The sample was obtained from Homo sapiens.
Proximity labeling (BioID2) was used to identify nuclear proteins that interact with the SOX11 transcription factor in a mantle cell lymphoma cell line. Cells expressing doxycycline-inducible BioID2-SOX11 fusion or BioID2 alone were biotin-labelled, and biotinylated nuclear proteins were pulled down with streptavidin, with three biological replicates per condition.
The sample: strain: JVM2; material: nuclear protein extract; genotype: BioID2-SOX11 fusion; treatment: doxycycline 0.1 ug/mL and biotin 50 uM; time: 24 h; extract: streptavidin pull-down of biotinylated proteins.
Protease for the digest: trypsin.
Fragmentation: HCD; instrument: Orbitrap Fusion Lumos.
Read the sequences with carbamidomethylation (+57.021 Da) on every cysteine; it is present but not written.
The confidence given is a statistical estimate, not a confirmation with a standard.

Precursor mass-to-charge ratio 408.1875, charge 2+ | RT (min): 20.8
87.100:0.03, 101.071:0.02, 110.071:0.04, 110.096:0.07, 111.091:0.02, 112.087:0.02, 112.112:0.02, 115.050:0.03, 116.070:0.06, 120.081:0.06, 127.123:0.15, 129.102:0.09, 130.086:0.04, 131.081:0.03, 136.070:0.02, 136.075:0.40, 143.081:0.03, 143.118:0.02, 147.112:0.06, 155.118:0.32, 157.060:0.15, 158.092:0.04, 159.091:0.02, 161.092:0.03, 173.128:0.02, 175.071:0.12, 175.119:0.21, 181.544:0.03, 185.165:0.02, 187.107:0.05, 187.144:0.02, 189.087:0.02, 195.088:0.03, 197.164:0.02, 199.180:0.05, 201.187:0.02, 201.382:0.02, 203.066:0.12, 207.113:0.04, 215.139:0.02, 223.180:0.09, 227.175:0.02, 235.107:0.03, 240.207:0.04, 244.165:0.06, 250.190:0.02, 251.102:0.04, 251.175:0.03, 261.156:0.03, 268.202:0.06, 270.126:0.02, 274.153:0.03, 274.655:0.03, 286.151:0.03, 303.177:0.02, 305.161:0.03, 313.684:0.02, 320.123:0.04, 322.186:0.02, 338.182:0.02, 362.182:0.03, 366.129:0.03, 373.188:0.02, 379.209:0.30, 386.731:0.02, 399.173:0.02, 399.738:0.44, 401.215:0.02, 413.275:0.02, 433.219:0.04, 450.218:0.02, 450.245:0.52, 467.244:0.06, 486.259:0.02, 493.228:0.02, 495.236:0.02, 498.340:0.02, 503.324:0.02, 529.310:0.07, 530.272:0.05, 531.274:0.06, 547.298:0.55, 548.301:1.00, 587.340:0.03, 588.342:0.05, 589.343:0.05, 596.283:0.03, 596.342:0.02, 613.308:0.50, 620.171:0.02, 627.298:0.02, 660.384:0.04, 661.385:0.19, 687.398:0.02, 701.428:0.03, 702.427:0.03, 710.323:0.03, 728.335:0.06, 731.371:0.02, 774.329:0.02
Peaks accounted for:
y4 450.245
y5 613.308
Y immonium 136.075
y3 379.209
y1 175.119
b2 203.066
a2 175.071
y6 728.335
F immonium 120.081
y4-NH3 433.219
y1-NH3 158.092
y5-NH3 596.283
b3 366.129
y3-NH3 362.182
y2-NH3 305.161
y6-H2O 710.323
y2 322.186
R-NH3 immonium 112.087
Peptide candidates:
1) SDYAGFR	very high, 99%
Calculated monoisotopic mass: 814.3610 Da
Bond coverage: 6 of 6
Protein: Structural maintenance of chromosomes flexible hinge domain-containing protein 1 (SMCHD1, A6NHR9)
Organism: Homo sapiens
Precursor neutral mass: 814.360 Da
Order not shown by the fragments: none